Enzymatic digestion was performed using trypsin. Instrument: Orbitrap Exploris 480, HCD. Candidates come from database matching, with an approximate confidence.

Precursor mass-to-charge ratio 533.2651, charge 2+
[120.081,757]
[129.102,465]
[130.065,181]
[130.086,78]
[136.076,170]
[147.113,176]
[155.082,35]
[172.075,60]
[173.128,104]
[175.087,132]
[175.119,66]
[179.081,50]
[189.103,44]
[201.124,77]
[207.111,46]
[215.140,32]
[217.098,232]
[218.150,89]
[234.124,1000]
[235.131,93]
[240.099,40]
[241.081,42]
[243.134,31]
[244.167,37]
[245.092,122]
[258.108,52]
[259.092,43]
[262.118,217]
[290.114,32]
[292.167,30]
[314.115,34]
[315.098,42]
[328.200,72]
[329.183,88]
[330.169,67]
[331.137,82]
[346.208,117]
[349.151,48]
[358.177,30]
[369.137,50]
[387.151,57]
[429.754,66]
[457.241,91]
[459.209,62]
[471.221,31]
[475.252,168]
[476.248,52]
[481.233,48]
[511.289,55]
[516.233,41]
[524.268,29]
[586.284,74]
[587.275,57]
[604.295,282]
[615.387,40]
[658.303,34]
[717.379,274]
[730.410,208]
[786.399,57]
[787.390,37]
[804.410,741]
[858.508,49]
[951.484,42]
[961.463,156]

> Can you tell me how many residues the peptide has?
Number of residues: 9.

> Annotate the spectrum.
234.124,a(2)
120.081,imm F
804.410,y(7)
129.102,y(1)-18
604.295,y(5)
717.379,y(6)
262.118,b(2)
147.113,y(1)
475.252,y(4)
245.092,b(2)-17
346.208,y(3)
457.241,y(4)-18
218.150,y(2)
329.183,y(3)-17
331.137,b(3)-18
130.086,y(1)-17
201.124,y(2)-17
586.284,y(5)-18
328.200,y(3)-18
330.169,int(SLE)
459.209,int(SLEE)
786.399,y(7)-18
387.151,int(EEQ)
258.108,int(EQ)
476.248,y(8)(2+)
349.151,b(3)
259.092,int(EE)
951.484,y(8)
241.081,int(EE-18)
240.099,int(EQ-18)
787.390,y(7)-17
215.140,int(LE-28)
243.134,int(LE)

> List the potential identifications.
* NFSLEEQAK (99%)

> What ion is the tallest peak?
It is a(2) at m/z 234.124: the first 2 residues (NF), charge 1+, minus CO.

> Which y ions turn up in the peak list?
y1, y2, y3, y4, y5, y6, y7 and y8.